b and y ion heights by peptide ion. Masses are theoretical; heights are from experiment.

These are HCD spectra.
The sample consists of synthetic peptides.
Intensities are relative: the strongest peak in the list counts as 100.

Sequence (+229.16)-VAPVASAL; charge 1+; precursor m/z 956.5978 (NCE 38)
203.139[4] [y2]
290.171[1] [y3]
329.239[100] [b1]
361.208[2] [y4]
400.276[93] [b2]
497.328[15] [b3]
557.329[4] [y6]
596.397[24] [b4]
628.366[1] [y7]
667.434[14] [b5]
754.466[9] [b6]
825.503[2] [b7]

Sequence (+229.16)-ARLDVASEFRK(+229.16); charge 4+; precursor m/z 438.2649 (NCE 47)
229.158[25] [b2^2+]
266.692[2] [y2^2+]
285.700[3] [b3^2+]
301.207[14] [b1]
340.226[17] [y3^2+]
343.213[100] [b4^2+]
376.276[39] [y1]
392.748[9] [b5^2+]
404.748[2] [y4^2+]
428.266[12] [b6^2+]
448.264[4] [y5^2+]
457.308[3] [b2]
471.782[9] [b7^2+]
483.782[7] [y6^2+]
533.316[5] [y7^2+]
536.303[6] [b8^2+]
570.393[2] [b3]
590.830[2] [y8^2+]
609.838[1] [b9^2+]
647.372[2] [y9^2+]
685.419[7] [b4]
784.488[2] [b5]
942.557[1] [b7]

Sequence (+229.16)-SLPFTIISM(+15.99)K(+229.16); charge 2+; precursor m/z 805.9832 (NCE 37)
317.202[86] [b1]
376.276[21] [y1]
430.286[100] [b2]
523.311[4] [y2]
527.339[4] [b3]
591.344[2] [y8^2+]
610.343[14] [y3]
674.407[15] [b4]
723.427[9] [y4]
775.455[27] [b5]
836.511[4] [y5]
888.539[25] [b6]
937.559[4] [y6]
1001.623[20] [b7]
1084.627[2] [y7]
1088.655[8] [b8]
1181.680[15] [y8]
1294.764[1] [y9]

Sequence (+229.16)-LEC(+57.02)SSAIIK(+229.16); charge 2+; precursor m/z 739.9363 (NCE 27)
343.254[57] [b1]
376.276[100] [y1]
472.297[55] [b2]
489.360[48] [y2]
602.444[21] [y3]
632.328[19] [b3]
673.481[11] [y4]
719.360[16] [b4]
760.513[18] [y5]
806.392[16] [b5]
847.545[16] [y6]
877.429[27] [b6]
990.513[41] [b7]
1007.576[32] [y7]
1103.597[30] [b8]
1136.618[27] [y8]

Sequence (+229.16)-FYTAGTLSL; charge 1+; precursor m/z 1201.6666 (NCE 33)
219.134[2] [y2]
377.239[91] [b1]
540.302[87] [b2]
641.350[99] [b3]
662.372[1] [y7]
712.387[72] [b4]
769.408[62] [b5]
825.435[3] [y8]
870.456[100] [b6]
983.540[49] [b7]
1070.572[34] [b8]